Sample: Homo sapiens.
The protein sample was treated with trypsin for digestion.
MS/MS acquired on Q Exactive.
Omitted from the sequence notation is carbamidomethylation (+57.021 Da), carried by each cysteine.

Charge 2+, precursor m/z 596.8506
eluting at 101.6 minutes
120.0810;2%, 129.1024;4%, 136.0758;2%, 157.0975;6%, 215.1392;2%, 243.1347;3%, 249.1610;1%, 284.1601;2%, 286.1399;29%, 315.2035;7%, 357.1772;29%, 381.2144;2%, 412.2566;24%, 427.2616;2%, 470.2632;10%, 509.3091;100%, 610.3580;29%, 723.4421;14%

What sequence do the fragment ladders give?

The precursor has m/z 596.8506 and charge 2+, which gives a neutral mass of 1191.687 Da.

y ladder, starting at 19.018 for water plus a proton, read from the C-terminus:
y? 315.2035: +296.1857 = an unresolved gap
y? 412.2566: +97.0531 = P
y? 509.3091: +97.0525 = P
y? 610.3580: +101.0489 = T
y? 723.4421: +113.0841 = L/I
From the last y ion up to MH+: 469.25 = an unresolved gap

b-ion series, N-terminus onward, starting at 1.007 (a proton):
b? 157.0975: +156.0902 = a mass that would fit R, or G + V
b? 286.1399: +129.0424 = E
b? 357.1772: +71.0373 = A
b? 470.2632: +113.0860 = L/I

Reading, N- to C-terminus: <gap 156.0902>EALLTPP<gap 296.1857> (unresolved stretches are given as masses). I and L are not distinguished.

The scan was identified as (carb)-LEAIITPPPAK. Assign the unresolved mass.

The gap of 156.0902 is (carb)-L, calculated 156.090.
The gap of 296.1857 is PAK, calculated 296.185.
The whole peptide comes to 1191.686 Da, against 1191.687 measured.

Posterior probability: 90%
Annotated peaks:
y3 315.2035
y4 412.2566
y5 509.3091
y6 610.3580
y7 723.4421
b1 157.0975
b2 286.1399
b3 357.1772
b4 470.2632
a1 129.1024
internal IT 215.1392